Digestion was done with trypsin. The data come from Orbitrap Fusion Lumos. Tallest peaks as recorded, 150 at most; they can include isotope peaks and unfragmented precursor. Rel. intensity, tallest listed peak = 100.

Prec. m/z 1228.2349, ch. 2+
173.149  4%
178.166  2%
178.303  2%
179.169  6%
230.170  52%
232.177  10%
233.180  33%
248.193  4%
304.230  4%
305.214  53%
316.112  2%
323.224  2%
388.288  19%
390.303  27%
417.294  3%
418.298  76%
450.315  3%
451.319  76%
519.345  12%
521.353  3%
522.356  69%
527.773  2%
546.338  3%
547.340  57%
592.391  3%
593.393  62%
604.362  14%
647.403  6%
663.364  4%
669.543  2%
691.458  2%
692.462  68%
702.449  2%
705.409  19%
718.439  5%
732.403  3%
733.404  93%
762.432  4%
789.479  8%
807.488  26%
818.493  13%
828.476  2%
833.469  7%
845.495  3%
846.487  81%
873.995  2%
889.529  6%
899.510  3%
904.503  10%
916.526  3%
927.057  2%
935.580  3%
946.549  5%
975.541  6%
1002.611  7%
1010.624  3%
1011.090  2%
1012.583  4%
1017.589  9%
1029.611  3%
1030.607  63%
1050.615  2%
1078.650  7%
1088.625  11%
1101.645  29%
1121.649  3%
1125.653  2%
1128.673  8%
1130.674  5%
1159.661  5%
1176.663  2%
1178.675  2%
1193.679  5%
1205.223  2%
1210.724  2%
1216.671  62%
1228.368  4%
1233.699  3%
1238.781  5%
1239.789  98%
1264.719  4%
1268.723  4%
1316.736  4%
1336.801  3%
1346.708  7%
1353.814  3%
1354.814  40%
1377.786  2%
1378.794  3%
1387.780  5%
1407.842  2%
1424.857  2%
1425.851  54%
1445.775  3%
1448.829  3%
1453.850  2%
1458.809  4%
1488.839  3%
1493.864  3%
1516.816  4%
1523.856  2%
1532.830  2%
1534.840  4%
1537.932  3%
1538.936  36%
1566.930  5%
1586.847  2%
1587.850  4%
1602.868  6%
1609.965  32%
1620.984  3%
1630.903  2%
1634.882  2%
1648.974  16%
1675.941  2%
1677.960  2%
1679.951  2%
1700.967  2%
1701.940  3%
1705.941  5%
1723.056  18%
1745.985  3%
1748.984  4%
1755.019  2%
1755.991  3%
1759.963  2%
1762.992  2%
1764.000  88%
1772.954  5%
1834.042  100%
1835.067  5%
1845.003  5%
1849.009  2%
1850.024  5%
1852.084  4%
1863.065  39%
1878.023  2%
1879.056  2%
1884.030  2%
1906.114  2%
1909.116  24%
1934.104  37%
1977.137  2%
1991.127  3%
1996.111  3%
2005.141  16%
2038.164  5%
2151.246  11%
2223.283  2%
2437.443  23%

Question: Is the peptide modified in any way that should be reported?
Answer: Yes. Modification entry: a TMTpro tag on the N-terminus, a TMTpro tag on K10 and a TMTpro tag on K15.

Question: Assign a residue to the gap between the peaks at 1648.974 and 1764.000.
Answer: The peaks are 115.026 apart, matching aspartate (D) with residue mass 115.027.

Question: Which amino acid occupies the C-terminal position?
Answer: Lysine, K.

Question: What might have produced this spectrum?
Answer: (tmtpro)-LEGELALADK(tmtpro)DVAAK(tmtpro) [0.99]

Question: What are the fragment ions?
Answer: 305.214 -> cleaved tag | 316.112 -> int(EGE) | 390.303 -> a1 | 418.298 -> b1 | 451.319 -> y1 | 519.345 -> a2 | 522.356 -> y2 | 547.340 -> b2 | 593.393 -> y3 | 604.362 -> b3 | 647.403 -> int(K(tmtpro)DV) | 663.364 -> int(DK(tmtpro)D) | 692.462 -> y4 | 705.409 -> a4 | 718.439 -> int(K(tmtpro)DVA) | 733.404 -> b4 | 762.432 -> int(DK(tmtpro)DV) | 789.479 -> y5-H2O | 807.488 -> y5 | 818.493 -> a5 | 828.476 -> b5-H2O | 846.487 -> b5 | 873.995 -> b11-NH3++ | 899.510 -> b6-H2O | 946.549 -> y13-NH3++ | 1002.611 -> a7 | 1030.607 -> b7 | 1101.645 -> b8 | 1216.671 -> b9 | 1239.789 -> y6 | 1336.801 -> y7-H2O | 1354.814 -> y7 | 1407.842 -> y8-H2O | 1425.851 -> y8 | 1538.936 -> y9 | 1609.965 -> y10 | 1620.984 -> a10 | 1648.974 -> b10 | 1723.056 -> y11 | 1745.985 -> b11-H2O | 1764.000 -> b11 | 1835.067 -> a12 | 1852.084 -> y12 | 1863.065 -> b12 | 1906.114 -> a13 | 1909.116 -> y13 | 1934.104 -> b13 | 1977.137 -> a14 | 2005.141 -> b14 | 2038.164 -> y14